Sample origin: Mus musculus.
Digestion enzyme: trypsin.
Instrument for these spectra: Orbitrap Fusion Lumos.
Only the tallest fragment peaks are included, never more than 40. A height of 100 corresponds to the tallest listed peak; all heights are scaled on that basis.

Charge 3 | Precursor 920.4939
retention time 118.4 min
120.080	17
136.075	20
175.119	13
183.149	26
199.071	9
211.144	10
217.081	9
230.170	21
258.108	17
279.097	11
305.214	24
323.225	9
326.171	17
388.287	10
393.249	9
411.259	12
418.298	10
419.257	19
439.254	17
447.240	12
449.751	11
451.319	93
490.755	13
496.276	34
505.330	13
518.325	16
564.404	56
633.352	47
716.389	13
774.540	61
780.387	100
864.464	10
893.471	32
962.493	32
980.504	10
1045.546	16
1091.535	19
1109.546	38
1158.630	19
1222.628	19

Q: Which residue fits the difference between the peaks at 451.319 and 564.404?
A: A gap of 113.085 fits leucine or isoleucine (L/I), residue mass 113.084.

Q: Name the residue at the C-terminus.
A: Residue: lysine (K).

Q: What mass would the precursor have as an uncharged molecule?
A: 2758.460 Da. Working: subtract the proton mass 1.00728 from the m/z, then multiply by 3.

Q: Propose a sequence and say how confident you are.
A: [TMTpro]-NVDM[Oxidation]LSELVQEYDEPILK[TMTpro]
Posterior probability: 0.99
Also possible: none

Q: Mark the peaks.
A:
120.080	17 [n/a]
136.075	20 [imm Y]
175.119	13 [n/a]
183.149	26 [int(PI-CO)]
199.071	9 [int(SE-H2O)]
211.144	10 [int(PI)]
217.081	9 [int(SE)]
230.170	21 [n/a]
258.108	17 [int(QE)]
279.097	11 [int(YD)]
305.214	24 [intact tag]
323.225	9 [n/a]
326.171	17 [n/a]
388.287	10 [n/a]
393.249	9 [n/a]
411.259	12 [n/a]
418.298	10 [n/a]
419.257	19 [b1]
439.254	17 [n/a]
447.240	12 [n/a]
449.751	11 [n/a]
451.319	93 [y1]
490.755	13 [n/a]
496.276	34 [n/a]
505.330	13 [n/a]
518.325	16 [b2]
564.404	56 [y2]
633.352	47 [b3]
716.389	13 [b4-CH4SO]
774.540	61 [y4]
780.387	100 [b4]
864.464	10 [n/a]
893.471	32 [b5]
962.493	32 [b6-H2O]
980.504	10 [b6]
1045.546	16 [b7-CH4SO]
1091.535	19 [b7-H2O]
1109.546	38 [b7]
1158.630	19 [b8-CH4SO]
1222.628	19 [b8]

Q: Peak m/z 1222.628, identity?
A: m/z 1222.628 = b8; the first 8 residues (NVDMLSEL), charge 1+.